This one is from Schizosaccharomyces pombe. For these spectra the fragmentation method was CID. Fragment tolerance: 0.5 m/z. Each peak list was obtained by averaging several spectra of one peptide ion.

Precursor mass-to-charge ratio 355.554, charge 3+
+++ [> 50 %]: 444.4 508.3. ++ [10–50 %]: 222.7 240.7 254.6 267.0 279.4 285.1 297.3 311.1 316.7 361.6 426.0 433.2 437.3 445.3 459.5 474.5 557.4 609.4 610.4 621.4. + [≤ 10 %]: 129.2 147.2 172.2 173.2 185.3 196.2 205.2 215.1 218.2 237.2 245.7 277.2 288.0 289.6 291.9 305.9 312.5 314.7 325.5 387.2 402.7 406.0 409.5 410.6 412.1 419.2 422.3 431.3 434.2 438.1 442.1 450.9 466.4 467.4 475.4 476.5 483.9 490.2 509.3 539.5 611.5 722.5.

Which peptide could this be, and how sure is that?
VHSIAITPVK - 0.99

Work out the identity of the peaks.
mz,ion
147.2,y1+
172.2,y3++
444.4,y4+
222.7,y4++
557.4,y5+
279.4,y5++
314.7,y6++
237.2,b2+
437.3,b4+
508.3,b5+
254.6,b5++
621.4,b6+
311.1,b6++
722.5,b7+
361.6,b7++
305.9,y6-H2O++
474.5,y9-H2O++
419.2,b4-H2O+
438.1,b4+ isotope
445.3,y4+ isotope
509.3,b5+ isotope